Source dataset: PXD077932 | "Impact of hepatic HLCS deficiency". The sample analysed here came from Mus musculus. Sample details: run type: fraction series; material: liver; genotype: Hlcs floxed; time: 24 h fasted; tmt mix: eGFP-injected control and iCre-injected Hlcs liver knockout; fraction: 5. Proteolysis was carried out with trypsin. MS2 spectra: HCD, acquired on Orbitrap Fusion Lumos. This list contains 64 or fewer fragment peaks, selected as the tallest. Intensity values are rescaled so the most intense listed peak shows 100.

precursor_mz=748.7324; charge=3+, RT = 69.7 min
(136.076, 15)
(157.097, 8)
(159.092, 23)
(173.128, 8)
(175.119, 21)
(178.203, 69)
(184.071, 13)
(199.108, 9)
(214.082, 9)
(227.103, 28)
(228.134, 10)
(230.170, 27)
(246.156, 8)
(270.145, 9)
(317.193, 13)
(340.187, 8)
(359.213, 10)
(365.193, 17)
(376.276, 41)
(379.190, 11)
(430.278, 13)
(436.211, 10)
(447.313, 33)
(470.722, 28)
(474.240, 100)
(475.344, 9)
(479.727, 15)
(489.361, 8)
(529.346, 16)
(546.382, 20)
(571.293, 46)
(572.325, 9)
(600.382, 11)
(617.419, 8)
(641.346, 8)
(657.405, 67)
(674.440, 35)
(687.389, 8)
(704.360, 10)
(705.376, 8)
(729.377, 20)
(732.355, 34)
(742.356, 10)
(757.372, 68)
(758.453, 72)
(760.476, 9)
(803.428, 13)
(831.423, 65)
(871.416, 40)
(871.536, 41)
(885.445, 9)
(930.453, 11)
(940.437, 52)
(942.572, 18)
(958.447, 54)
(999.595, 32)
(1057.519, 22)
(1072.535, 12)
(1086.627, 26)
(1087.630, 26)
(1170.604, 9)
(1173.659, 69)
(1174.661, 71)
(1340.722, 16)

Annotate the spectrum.
175.119 = y1 +R, 246.156 = y2 +A, 317.193 = y3 +A, 430.278 = y4 +L, 529.346 = y5 +V, 600.382 = y6 +A, 657.405 = y7 +G, 758.453 = y8 +T, 871.536 = y9 +L, 942.572 = y10 +A, 999.595 = y11 +G, 1086.627 = y12 +S, 1173.659 = y13 +S, 687.389 = y15^2+ +SI, 359.213 = b1 +(tmt)-E, 474.240 = b2 +D, 571.293 = b3 +P, 757.372 = b4 +W, 871.416 = b5 +N, 958.447 = b6 +S, 940.437 = b6-H2O, 729.377 = a4, 930.453 = a6, 228.134 = int. GAV, 159.092 = imm W, 230.170 = tag ion, 1087.630 = y12 isotope, 1174.661 = y13 isotope

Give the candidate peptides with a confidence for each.
(tmt)-EDPWNSISSGALTGAVLAAR, probability 99%
Likely also present: (tmt)-DLNC(cam)VPEIADTLGAVAK(tmt), charge 3, m/z 748.75; its peaks: 376.276 = y1, 447.313 = y2, 546.382 = y3, 572.325 = b3, 617.419 = y4, 674.440 = y5, 732.355 = b4, 831.423 = b5, 1057.519 = b7, 1170.604 = b8